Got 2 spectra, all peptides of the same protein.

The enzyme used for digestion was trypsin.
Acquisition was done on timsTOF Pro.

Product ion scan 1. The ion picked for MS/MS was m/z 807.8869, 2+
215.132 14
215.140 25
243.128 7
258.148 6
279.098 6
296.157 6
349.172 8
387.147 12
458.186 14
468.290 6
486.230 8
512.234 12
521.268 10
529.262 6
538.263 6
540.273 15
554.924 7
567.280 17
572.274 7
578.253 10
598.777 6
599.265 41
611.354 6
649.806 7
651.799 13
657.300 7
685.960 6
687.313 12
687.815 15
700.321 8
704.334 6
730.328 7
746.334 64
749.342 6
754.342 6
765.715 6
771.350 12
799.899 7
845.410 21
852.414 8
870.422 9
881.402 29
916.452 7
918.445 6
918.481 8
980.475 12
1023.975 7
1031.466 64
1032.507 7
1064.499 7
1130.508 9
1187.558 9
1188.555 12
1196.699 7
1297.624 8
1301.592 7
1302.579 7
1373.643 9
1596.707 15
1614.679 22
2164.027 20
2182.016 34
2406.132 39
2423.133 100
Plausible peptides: {"ELANGVDAVFSYSDK": 0.99}
Annotated peaks: a2 at 215.14, b3-H2O at 296.16, y3 at 349.17, y4 at 512.23, b6-NH3 at 567.28, y5 at 599.27, y6 at 746.33, y7 at 845.41, b9-NH3 at 852.41, y8 at 916.45, y9 at 1031.47, y11 at 1187.56, y11 isotope at 1188.56, y12 at 1301.59

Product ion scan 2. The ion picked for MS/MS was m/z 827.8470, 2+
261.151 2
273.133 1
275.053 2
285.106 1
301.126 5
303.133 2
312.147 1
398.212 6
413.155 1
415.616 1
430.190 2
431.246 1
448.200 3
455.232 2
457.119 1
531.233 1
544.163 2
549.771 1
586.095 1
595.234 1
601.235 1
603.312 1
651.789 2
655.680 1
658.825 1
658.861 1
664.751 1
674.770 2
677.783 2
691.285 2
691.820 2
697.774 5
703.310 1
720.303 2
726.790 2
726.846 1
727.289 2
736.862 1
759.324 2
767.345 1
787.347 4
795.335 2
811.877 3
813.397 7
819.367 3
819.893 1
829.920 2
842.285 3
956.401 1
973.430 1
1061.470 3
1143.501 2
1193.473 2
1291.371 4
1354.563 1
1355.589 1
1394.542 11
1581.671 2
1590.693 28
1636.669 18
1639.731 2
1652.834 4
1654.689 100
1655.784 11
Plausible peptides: {"HYFM[Oxidation]SC[Carbamidomethyl]PNFGHGGK": 0.99}
Annotated peaks: y3 at 261.15, a2 at 273.13, b2 at 301.13, y4 at 398.21, b3-H2O at 430.19, b3 at 448.20, y5 at 455.23, b4-CH4SO at 531.23, b4 at 595.23, y12 2+ at 677.78, b11 2+ at 697.77, y13 2+ at 759.32, y8 at 813.40, b6 at 842.29, y9-NH3 at 956.40, y9 at 973.43, y11-CH4SO at 1143.50, b10-CH4SO at 1193.47, y12 at 1354.56, b11 at 1394.54, precursor at 1654.69

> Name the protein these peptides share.
Hemopexin (hpxb, A0A1S3MVQ2, Salmo salar).

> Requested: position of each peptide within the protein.
HYFMSCPNFGHGGK (235-248), ELANGVDAVFSYSDK (297-311).

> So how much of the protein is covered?
Out of 440 residues, 29; that is 7%.